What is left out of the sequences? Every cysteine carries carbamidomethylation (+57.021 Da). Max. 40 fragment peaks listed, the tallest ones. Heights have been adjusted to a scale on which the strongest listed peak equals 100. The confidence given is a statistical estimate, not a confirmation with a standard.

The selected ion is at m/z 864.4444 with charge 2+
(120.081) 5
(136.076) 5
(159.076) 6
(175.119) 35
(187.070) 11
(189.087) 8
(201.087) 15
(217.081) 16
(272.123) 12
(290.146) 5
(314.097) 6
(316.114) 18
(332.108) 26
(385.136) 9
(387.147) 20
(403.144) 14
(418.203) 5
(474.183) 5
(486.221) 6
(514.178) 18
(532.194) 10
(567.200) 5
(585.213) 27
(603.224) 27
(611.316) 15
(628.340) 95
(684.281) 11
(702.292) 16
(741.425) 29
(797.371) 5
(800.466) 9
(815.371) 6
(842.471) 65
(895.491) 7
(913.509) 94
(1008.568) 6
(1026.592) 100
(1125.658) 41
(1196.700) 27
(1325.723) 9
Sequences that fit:
- SEDAEAVLATIPLQDR [confident]
PTMs: none
Formula: C73H122N20O28
Theoretical neutral mass: 1726.8737 Da
Precursor mass error: +0.3 ppm
Share of listed intensity explained: 91%
Measured neutral mass: 1726.874 Da
Residues the ladder does not order: S1-E2, P12-L13
Assigned peaks: y1 = 175.12 | y2 = 290.15 | y3 = 418.20 | y5 = 628.34 | y6 = 741.43 | y7 = 842.47 | y8 = 913.51 | y9 = 1026.59 | y10 = 1125.66 | y11 = 1196.70 | b2 = 217.08 | b3 = 332.11 | b4 = 403.14 | b6 = 603.22 | b7 = 702.29 | b8 = 815.37 | y5-NH3 = 611.32 | y8-H2O = 895.49 | b3-H2O = 314.10 | b4-H2O = 385.14 | b5-H2O = 514.18 | b6-H2O = 585.21 | b7-H2O = 684.28 | b8-H2O = 797.37 | a2 = 189.09 | int. DA-CO = 159.08 | int. DA = 187.07 | int. AE = 201.09 | int. AEA = 272.12 | int. EDA = 316.11

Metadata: Protease for the digest: trypsin. Fragmentation was carried out by HCD, with Q Exactive as the instrument.